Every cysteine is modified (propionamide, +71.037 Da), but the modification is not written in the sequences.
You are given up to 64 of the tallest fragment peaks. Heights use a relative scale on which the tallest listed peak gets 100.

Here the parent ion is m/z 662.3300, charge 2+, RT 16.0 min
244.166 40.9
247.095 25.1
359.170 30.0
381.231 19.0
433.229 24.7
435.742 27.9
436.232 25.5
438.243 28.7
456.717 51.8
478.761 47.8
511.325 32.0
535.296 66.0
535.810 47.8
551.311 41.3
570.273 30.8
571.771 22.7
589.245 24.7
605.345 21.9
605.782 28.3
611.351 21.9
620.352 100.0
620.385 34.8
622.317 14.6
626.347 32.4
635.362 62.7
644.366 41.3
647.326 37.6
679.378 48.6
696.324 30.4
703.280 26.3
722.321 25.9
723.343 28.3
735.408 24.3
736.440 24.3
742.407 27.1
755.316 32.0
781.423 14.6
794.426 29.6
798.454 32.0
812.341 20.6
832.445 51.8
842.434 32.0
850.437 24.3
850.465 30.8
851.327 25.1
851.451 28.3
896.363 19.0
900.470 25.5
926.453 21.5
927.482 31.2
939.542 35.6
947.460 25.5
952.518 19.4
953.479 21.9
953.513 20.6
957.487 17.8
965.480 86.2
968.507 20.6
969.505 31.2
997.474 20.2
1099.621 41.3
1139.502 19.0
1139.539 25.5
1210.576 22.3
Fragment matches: [(244.166, "y2"), (359.170, "b3"), (381.231, "y3"), (438.243, "y4"), (570.273, "y12++"), (605.345, "y6-NH3"), (605.782, "y13++"), (679.378, "y7"), (755.316, "b9-H2O"), (850.465, "y10"), (947.460, "y11-H2O"), (965.480, "y11"), (1139.539, "y12"), (1210.576, "y13")]
Peptide call: IACDGGGGALGHPK
Certainty: almost certain, 99%
Elemental formula: C55H90N18O18S
Precursor mass error: +4.0 ppm
Explained intensity: 23%
Measured neutral mass: 1322.645 Da
Specificity: one end was not made by the enzyme
Order not fixed by the main ion series: G8-L10, P13-K14

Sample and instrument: Sample organism: Homo sapiens. Conditions of this sample: material: cerebral cortex; clinical group: Alzheimer disease; extract: sarkosyl-insoluble fraction. Digestion: trypsin. Instrument: timsTOF Pro.